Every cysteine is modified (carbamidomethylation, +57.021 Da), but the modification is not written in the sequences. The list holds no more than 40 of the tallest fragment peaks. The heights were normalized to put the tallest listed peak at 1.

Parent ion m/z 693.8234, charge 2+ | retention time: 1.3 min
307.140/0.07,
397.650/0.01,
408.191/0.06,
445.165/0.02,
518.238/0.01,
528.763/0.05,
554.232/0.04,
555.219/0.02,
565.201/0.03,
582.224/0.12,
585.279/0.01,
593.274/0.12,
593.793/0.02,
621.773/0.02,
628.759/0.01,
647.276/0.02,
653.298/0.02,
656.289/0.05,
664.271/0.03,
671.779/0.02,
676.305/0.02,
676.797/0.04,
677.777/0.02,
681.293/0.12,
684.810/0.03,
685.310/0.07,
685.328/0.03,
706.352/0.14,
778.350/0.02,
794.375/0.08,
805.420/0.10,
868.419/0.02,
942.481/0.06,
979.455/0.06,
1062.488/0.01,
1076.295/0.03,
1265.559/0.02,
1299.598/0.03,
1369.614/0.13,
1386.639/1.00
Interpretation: SNENHVLGQTCK
ID confidence: very high
Calculated mass: 1385.6358 Da; Mass error: -2.5 ppm; Cleavages seen: 8 of 11; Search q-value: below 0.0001; Order taken from the database: N2-E3, G8-Q9, C11-K12
Marked peaks: 1386.639 = precursor; 706.352 = y6; 582.224 = b5; 593.274 = y5; 681.293 = b6; 805.420 = y7; 794.375 = b7; 307.140 = y2; 685.310 = precursor-NH3++; 408.191 = y3; 942.481 = y8; 979.455 = b9; 528.763 = y9++; 554.232 = a5; 1299.598 = y11; 565.201 = b5-NH3; 684.810 = precursor-H2O++; 664.271 = b6-NH3; 653.298 = a6; 445.165 = b4; 1062.488 = b10-H2O; 518.238 = y4-H2O

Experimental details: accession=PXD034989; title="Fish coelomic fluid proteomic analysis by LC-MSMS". Digestion enzyme: trypsin. Analysis was carried out on timsTOF Pro.